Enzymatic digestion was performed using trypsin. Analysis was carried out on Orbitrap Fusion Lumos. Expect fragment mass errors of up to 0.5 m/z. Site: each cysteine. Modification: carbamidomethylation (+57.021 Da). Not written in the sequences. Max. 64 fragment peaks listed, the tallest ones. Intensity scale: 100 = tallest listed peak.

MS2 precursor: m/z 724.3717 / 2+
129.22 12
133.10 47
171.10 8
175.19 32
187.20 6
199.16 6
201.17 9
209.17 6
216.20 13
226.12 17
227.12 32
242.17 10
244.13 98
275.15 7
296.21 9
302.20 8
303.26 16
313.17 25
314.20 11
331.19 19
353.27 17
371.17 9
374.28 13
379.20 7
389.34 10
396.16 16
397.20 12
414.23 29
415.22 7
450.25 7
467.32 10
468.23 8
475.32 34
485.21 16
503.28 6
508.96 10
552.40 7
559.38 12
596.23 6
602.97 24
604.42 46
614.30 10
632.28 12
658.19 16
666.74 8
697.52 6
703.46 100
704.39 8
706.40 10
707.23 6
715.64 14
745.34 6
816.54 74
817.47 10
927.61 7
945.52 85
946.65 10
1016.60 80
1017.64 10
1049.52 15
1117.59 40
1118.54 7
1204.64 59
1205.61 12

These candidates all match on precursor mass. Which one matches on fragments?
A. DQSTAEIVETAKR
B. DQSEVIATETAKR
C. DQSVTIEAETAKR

Answer: A
Matched b and y ions per candidate: 20 for A, 13 for B and 12 for C.

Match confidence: very strong
Assignments: 175.19 (y1), 216.20 (a2), 226.12 (b2-H2O), 227.12 (b2-NH3), 244.13 (b2), 303.26 (y2), 313.17 (b3-H2O), 331.19 (b3), 374.28 (y3), 414.23 (b4-H2O), 475.32 (y4), 485.21 (b5-H2O), 503.28 (b5), 508.96 (y9++), 559.38 (y10++), 602.97 (y11++), 604.42 (y5), 614.30 (b6-H2O), 632.28 (b6), 703.46 (y6), 704.39 (y6 iso1), 715.64 (precursor-H2O++), 745.34 (b7), 816.54 (y7), 817.47 (y7 iso1), 927.61 (y8-H2O), 945.52 (y8), 946.65 (y8 iso1), 1016.60 (y9), 1017.64 (y9 iso1), 1117.59 (y10), 1118.54 (y10 iso1), 1204.64 (y11), 1205.61 (y11 iso1)